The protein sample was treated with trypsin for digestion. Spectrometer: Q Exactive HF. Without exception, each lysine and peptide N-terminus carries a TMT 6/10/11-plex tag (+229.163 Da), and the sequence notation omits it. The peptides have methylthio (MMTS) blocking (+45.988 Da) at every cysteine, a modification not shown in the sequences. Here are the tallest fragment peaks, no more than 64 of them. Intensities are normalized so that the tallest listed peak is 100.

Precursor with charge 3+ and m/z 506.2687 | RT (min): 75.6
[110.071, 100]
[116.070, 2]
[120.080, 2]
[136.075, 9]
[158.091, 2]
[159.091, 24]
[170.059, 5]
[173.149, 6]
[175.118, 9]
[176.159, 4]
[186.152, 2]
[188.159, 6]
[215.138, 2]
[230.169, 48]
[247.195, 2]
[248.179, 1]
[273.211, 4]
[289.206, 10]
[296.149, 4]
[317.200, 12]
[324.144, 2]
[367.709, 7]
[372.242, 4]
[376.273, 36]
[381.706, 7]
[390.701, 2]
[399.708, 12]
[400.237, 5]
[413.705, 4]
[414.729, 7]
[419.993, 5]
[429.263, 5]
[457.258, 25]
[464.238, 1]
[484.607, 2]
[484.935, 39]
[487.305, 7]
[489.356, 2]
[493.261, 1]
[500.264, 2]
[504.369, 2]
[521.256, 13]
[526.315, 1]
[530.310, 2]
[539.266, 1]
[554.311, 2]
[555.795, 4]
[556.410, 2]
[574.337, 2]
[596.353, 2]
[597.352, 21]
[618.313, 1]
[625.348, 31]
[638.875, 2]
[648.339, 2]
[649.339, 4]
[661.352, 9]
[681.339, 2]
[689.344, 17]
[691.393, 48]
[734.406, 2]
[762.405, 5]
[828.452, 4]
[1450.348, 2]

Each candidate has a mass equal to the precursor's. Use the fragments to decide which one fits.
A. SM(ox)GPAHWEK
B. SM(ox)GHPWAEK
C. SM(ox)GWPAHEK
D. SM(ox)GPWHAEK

SM(ox)GPAHWEK, labeled A. b and y ions matched: 10 for A, 4 for B, 4 for C and 5 for D.

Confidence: firm
Annotation: 376.273 y_1+, 691.393 y_3+, 828.452 y_4+, 414.729 y_4++, 317.200 b_1+, 464.238 b_2+, 521.256 b_3+, 618.313 b_4+, 689.344 b_5+, 413.705 b_6++, 487.305 y_2-H2O+, 400.237 b_2-CH4SO+, 457.258 b_3-CH4SO+, 554.311 b_4-CH4SO+, 625.348 b_5-CH4SO+, 762.405 b_6-CH4SO+, 289.206 a_1+, 493.261 a_3+, 661.352 a_5+, 484.935 parent-CH4SO+++, 500.264 parent-H2O+++, 296.149 int HW-CO, 324.144 int HW, 110.071 imm(H), 159.091 imm(W), 230.169 cleaved tag